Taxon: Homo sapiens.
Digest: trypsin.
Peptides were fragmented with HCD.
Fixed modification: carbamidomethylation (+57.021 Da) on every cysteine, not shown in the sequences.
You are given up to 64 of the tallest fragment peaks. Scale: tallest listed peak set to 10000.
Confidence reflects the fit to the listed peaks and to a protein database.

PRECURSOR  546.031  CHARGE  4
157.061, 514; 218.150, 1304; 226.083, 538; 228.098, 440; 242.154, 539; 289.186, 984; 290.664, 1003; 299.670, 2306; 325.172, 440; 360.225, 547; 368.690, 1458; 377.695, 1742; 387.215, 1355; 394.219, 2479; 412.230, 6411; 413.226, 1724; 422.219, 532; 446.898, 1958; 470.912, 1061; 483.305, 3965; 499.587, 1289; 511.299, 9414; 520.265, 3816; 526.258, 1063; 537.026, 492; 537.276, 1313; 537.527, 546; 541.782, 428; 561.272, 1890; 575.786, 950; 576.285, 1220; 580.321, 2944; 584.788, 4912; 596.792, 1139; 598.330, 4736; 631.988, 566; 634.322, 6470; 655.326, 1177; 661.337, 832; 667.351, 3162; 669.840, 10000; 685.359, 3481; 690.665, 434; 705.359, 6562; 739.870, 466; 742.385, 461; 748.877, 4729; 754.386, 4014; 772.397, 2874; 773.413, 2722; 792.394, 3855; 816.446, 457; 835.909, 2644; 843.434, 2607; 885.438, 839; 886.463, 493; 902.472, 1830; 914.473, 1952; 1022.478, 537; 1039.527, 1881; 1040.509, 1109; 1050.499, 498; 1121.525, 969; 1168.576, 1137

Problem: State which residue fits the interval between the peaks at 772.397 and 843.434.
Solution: gap=71.037; residue=alanine (A); residue mass=71.037

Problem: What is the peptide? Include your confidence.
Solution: {"RPASVSSSAAVEHEQREAAAK": "99%"}

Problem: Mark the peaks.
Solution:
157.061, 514 none; 218.150, 1304 y2; 226.083, 538 none; 228.098, 440 none; 242.154, 539 none; 289.186, 984 y3; 290.664, 1003 b6-H2O^2; 299.670, 2306 b6^2; 325.172, 440 none; 360.225, 547 y4; 368.690, 1458 none; 377.695, 1742 b8-H2O^2; 387.215, 1355 y7^2; 394.219, 2479 b4-H2O; 412.230, 6411 b4; 413.226, 1724 none; 422.219, 532 b9^2; 446.898, 1958 y12^3; 470.912, 1061 none; 483.305, 3965 a5; 499.587, 1289 y14^3; 511.299, 9414 b5; 520.265, 3816 y9^2; 526.258, 1063 none; 537.026, 492 none; 537.276, 1313 none; 537.527, 546 none; 541.782, 428 none; 561.272, 1890 none; 575.786, 950 y10-H2O^2; 576.285, 1220 y10-H2O^2 isotope; 580.321, 2944 b6-H2O; 584.788, 4912 y10^2; 596.792, 1139 none; 598.330, 4736 b6; 631.988, 566 none; 634.322, 6470 y11^2; 655.326, 1177 b19^3; 661.337, 832 y12-NH3^2; 667.351, 3162 b7-H2O; 669.840, 10000 y12^2; 685.359, 3481 b7; 690.665, 434 none; 705.359, 6562 y13^2; 739.870, 466 y14-H2O^2; 742.385, 461 none; 748.877, 4729 y14^2; 754.386, 4014 b8-H2O; 772.397, 2874 b8; 773.413, 2722 none; 792.394, 3855 y15^2; 816.446, 457 none; 835.909, 2644 y16^2; 843.434, 2607 b9; 885.438, 839 y17^2; 886.463, 493 none; 902.472, 1830 y8; 914.473, 1952 b10; 1022.478, 537 none; 1039.527, 1881 y9; 1040.509, 1109 none; 1050.499, 498 none; 1121.525, 969 none; 1168.576, 1137 y10

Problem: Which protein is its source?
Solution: Interferon regulatory factor 2-binding protein 2 (IRF2BP2, Q7Z5L9), residues 237 to 257.